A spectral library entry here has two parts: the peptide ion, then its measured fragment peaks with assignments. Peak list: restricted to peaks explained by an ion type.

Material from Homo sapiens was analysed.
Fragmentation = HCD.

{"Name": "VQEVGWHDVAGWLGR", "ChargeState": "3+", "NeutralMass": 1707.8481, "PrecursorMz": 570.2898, "m_z": [159.092, 175.119, 200.140, 201.123, 211.108, 215.102, 228.134, 229.118, 232.140, 240.097, 253.093, 258.108, 286.139, 340.150, 345.224, 357.176, 439.220, 505.763, 588.326, 598.806, 599.306, 627.314, 659.363, 676.841, 732.361, 741.364, 758.432, 796.396, 796.888, 805.387, 873.460, 1010.520, 1253.620], "intensity": [504, 215, 74, 106, 413, 61, 650, 83, 109, 52, 80, 83, 86, 84, 233, 258, 71, 949, 819, 86, 99, 305, 770, 488, 628, 648, 575, 282, 818, 237, 1000, 933, 240], "ann": ["imm W", "y1", "a2", "int. EV-CO", "b2-NH3", "int. DV", "b2", "int. EV", "y2", "int. QE-H2O", "int. HD", "int. QE", "int. EVG", "b3-NH3", "y3", "b3", "b4-NH3", "y9++", "y5", "y10++", "y10++ M+1", "y11++", "y6", "y12++", "y13-H2O++", "y13++", "y7", "y14-H2O++", "y14-NH3++", "y14++", "y8", "y9", "y11"]}
Match confidence: secure

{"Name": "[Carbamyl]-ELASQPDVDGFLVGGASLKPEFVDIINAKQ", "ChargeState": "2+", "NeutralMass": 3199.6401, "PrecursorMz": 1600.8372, "m_z": [130.050, 173.056, 200.139, 213.087, 216.098, 227.176, 258.146, 268.130, 275.171, 286.139, 287.133, 312.155, 314.182, 318.181, 339.165, 346.209, 357.176, 374.172, 400.219, 426.198, 427.181, 428.178, 433.208, 443.224, 444.208, 460.250, 473.239, 484.204, 573.336, 588.264, 631.269, 686.419, 701.350, 801.445, 900.517, 1047.571, 1256.644, 1273.675, 1315.186, 1315.691, 1384.747, 1401.759, 1729.928, 1786.974, 1868.986], "intensity": [68, 244, 157, 138, 60, 53, 99, 52, 339, 1000, 53, 202, 97, 62, 55, 186, 915, 141, 145, 207, 482, 75, 135, 121, 304, 431, 160, 101, 190, 222, 268, 169, 245, 180, 62, 88, 98, 613, 104, 216, 61, 88, 78, 275, 77], "ann": ["y1-NH3", "b1", "int. AK", "int. PD", "int. SQ", "int. II", "a2", "b2-H2O", "y2", "b2", "int. ASQ", "int. PDV", "int. NAK", "int. GFL", "b3-H2O", "y3", "b3", "int. PEF", "int. LASQ", "b4-H2O", "int. PDVD", "int. SQPD", "int. DGFL", "y4-NH3", "b4", "y4", "int. PEFV", "int. PDVDG", "y5", "int. PEFVD", "int. PDVDGF", "y6", "int. PEFVDI", "y7", "y8", "y9", "y11-NH3", "y11", "y25++", "y25++ M+1", "y12-NH3", "y12", "y16", "y17", "y18-NH3"]}
Match confidence: secure

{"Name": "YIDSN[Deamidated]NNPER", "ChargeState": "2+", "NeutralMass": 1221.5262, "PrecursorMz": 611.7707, "m_z": [86.097, 102.055, 136.076, 175.119, 203.066, 229.118, 249.160, 277.155, 384.189, 392.181, 401.215, 498.228, 515.256, 629.300, 744.328, 831.357, 928.367, 929.363, 946.386, 1059.469], "intensity": [249, 15, 843, 84, 12, 21, 1000, 117, 46, 58, 66, 15, 55, 238, 177, 277, 41, 52, 825, 71], "ann": ["imm L/I", "imm E", "imm Y", "y1", "int. DS", "int. ID", "a2", "b2", "y3-NH3", "b3", "y3", "y4-NH3", "y4", "y5", "y6", "y7", "y8-H2O", "y8-NH3", "y8", "y9"]}
Match confidence: secure

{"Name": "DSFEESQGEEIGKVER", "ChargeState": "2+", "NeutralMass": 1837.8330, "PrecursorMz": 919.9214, "m_z": [175.118, 259.091, 277.116, 304.159, 332.122, 350.133, 403.227, 406.157, 461.165, 479.176, 588.345, 680.836, 701.424, 818.887, 830.467, 862.404, 910.915, 911.404, 959.507, 1016.535, 1144.591, 1231.617], "intensity": [279, 87, 116, 113, 366, 111, 239, 95, 79, 94, 510, 117, 278, 82, 92, 92, 261, 326, 121, 1000, 431, 644], "ann": ["y1", "int. EE", "int. FE", "y2", "b3-H2O", "b3", "y3", "int. FEE", "b4-H2O", "b4", "y5", "y12++", "y6", "y14++", "y7", "y15++", "p-H2O++", "p-NH3++", "y8", "y9", "y10", "y11"]}
Match confidence: secure

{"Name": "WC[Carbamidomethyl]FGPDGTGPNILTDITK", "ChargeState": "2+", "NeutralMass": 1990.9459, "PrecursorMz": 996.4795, "m_z": [147.113, 159.092, 200.140, 212.103, 228.135, 248.160, 270.108, 280.111, 308.106, 319.123, 330.164, 347.117, 361.245, 365.128, 476.271, 494.185, 577.319, 654.346, 690.401, 712.380, 721.383, 741.382, 749.893, 803.489, 823.431, 823.928, 987.976, 1014.585, 1071.605, 1172.649, 1229.676, 1344.703, 1441.748, 1480.760, 1481.736, 1498.770, 1628.811, 1645.843], "intensity": [92, 903, 61, 85, 61, 404, 79, 86, 59, 454, 44, 1000, 194, 90, 233, 221, 441, 62, 489, 67, 311, 87, 247, 62, 61, 91, 58, 487, 899, 244, 617, 183, 778, 150, 156, 999, 61, 617], "ann": ["y1", "imm W", "int. NI-CO", "int. PN", "int. NI", "y2", "int. GPD", "int. C[Carbamidomethyl]F-CO", "int. C[Carbamidomethyl]F", "a2", "int. LTD", "b2", "y3", "int. C[Carbamidomethyl]FG", "y4", "b3", "y5", "int. PNILTD", "y6", "y14-H2O++", "y14++", "y15-NH3++", "y15++", "y7", "y16++", "y16++ M+1", "p-NH3++", "y9", "y10", "y11", "y12", "y13", "y14", "y15-H2O", "y15-NH3", "y15", "y16-NH3", "y16"]}
Match confidence: secure

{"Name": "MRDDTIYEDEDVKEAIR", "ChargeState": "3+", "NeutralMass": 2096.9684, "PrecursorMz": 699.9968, "m_z": [102.056, 104.053, 136.076, 158.093, 175.119, 187.145, 189.087, 199.072, 215.140, 217.083, 227.066, 245.077, 265.119, 271.123, 288.204, 293.113, 300.180, 308.693, 358.227, 359.241, 360.104, 408.140, 415.741, 471.255, 480.262, 488.284, 518.204, 537.776, 593.292, 602.296, 616.381, 619.251, 683.829, 693.995, 704.342, 715.448, 732.335, 830.474, 867.406, 895.399, 941.509, 959.519, 1024.441, 1074.544, 1139.468, 1185.575, 1203.586, 1383.538, 1482.602], "intensity": [331, 61, 1000, 63, 603, 141, 88, 98, 98, 107, 78, 231, 84, 82, 156, 150, 71, 276, 359, 280, 95, 138, 161, 182, 217, 725, 202, 214, 59, 93, 737, 393, 147, 156, 182, 320, 933, 370, 112, 440, 83, 161, 240, 390, 378, 84, 242, 431, 80], "ann": ["imm E", "imm M", "imm Y", "y1-NH3", "y1", "int. TI-CO", "int. DT-CO", "int. DT-H2O", "int. TI", "int. DT", "int. ED-H2O", "int. ED", "int. YE-CO", "b2-NH3", "y2", "int. YE", "y5-NH3++", "y5++", "y6++", "y3", "int. DED", "int. YED", "y7++", "y4-NH3", "y8++", "y4", "b4", "y9++", "y10-H2O++", "y10++", "y5", "b5", "y11++", "p-H2O+++", "a6", "y6", "b6", "y7", "a7", "b7", "y8-H2O", "y8", "b8", "y9", "b9", "y10-H2O", "y10", "b11", "b12"]}
Match confidence: secure